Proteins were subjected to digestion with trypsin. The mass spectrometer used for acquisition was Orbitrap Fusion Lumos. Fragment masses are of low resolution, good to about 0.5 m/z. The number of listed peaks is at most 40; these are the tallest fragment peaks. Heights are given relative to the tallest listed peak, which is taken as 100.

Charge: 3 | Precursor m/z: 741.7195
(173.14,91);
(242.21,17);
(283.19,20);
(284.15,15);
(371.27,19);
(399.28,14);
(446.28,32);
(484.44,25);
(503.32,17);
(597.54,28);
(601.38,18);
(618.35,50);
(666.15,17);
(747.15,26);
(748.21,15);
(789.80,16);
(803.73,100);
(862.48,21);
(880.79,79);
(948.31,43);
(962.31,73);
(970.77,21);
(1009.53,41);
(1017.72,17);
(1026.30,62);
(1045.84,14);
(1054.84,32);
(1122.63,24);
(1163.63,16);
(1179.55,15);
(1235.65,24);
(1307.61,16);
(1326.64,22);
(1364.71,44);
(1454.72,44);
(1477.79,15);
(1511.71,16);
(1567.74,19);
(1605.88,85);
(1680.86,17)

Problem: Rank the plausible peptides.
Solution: LKELIFEETARFQPGYQGP (almost certain)

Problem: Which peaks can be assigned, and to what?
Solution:
173.14 y2
618.35 y6
242.21 b2
371.27 b3
484.44 b4
597.54 b5
666.15 b11 2+
1477.79 b12
1605.88 b13
803.73 b13 2+
880.79 b15 2+
962.31 b16 2+
1026.30 b17 2+
1054.84 b18 2+
283.19 y3-H2O
446.28 y4-H2O
503.32 y5-H2O
601.38 y6-NH3
1045.84 b18-H2O 2+